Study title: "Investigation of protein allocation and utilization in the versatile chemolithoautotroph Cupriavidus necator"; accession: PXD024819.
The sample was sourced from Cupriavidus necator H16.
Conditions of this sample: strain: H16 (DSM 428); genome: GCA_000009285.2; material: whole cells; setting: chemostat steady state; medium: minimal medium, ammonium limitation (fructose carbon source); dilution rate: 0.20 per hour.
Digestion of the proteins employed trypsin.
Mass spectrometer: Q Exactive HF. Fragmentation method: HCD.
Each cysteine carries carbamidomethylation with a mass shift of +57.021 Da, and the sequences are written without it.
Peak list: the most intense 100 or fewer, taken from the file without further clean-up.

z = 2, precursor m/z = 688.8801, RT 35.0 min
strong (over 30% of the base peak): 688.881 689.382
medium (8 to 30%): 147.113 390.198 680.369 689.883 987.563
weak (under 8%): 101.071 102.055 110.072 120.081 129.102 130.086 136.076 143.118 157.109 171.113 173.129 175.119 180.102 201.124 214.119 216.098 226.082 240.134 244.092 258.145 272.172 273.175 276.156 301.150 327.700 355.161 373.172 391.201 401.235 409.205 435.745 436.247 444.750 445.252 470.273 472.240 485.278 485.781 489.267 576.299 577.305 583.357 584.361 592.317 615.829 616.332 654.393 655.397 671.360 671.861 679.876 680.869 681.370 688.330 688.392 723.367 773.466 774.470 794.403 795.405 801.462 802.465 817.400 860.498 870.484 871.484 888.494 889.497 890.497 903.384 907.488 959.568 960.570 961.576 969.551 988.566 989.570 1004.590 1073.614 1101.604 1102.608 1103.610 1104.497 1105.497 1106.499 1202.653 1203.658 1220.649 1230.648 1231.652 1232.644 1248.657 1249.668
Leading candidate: RLAEIAFSVNEK (0.99)
Modified residues: none
Error: -0.2 ppm
Matched intensity: 90%
Cleavages seen: 9 of 11
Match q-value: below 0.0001
From protein: ATP-dependent protease ATPase subunit HslU (hslU, Q0KF69)
Protein positions: 375-386
Residues whose order the peaks leave open: L2-E4
Explained peaks:
* 102.055 = E immonium
* 120.081 = F immonium
* 129.102 = y1-H2O
* 130.086 = y1-NH3
* 147.113 = y1
* 214.119 = internal-VN
* 216.098 = internal-NE-CO
* 226.082 = internal-NE-H2O
* 244.092 = internal-NE
* 258.145 = y2-H2O
* 276.156 = y2
* 301.150 = internal-SVN
* 327.700 = b6²⁺
* 373.172 = y3-NH3
* 390.198 = y3
* 391.201 = y3 isotope
* 401.235 = b7²⁺
* 435.745 = b8-H2O²⁺
* 436.247 = b8-H2O²⁺ isotope
* 444.750 = b8²⁺
* 445.252 = b8²⁺ isotope
* 470.273 = b4
* 472.240 = y4-NH3
* 485.278 = b9-H2O²⁺
* 485.781 = b9-H2O²⁺ isotope
* 489.267 = y4
* 576.299 = y5
* 577.305 = y5 isotope
* 583.357 = b5
* 584.361 = b5 isotope
* 615.829 = b11²⁺
* 616.332 = b11²⁺ isotope
* 654.393 = b6
* 655.397 = b6 isotope
* 679.876 = precursor-H2O²⁺
* 680.369 = precursor-NH3²⁺
* 680.869 = precursor-NH3²⁺ isotope
* 681.370 = precursor-NH3²⁺ 2nd isotope
* 688.881 = precursor²⁺
* 689.382 = precursor²⁺ isotope
* 689.883 = precursor²⁺ 2nd isotope
* 723.367 = y6
* 773.466 = a7
* 774.470 = a7 isotope
* 794.403 = y7
* 795.405 = y7 isotope
* 801.462 = b7
* 802.465 = b7 isotope
* 860.498 = a8
* 870.484 = b8-H2O
* 871.484 = b8-H2O isotope
* 888.494 = b8
* 889.497 = b8 isotope
* 890.497 = b8 2nd isotope
* 907.488 = y8
* 959.568 = a9
* 960.570 = a9 isotope
* 961.576 = a9 2nd isotope
* 969.551 = b9-H2O
* 987.563 = b9
* 988.566 = b9 isotope
* 989.570 = b9 2nd isotope
* 1073.614 = a10
* 1101.604 = b10
* 1102.608 = b10 isotope
* 1103.610 = b10 2nd isotope
* 1202.653 = y11-H2O
* 1203.658 = y11-H2O isotope
* 1220.649 = y11
* 1230.648 = b11
* 1231.652 = b11 isotope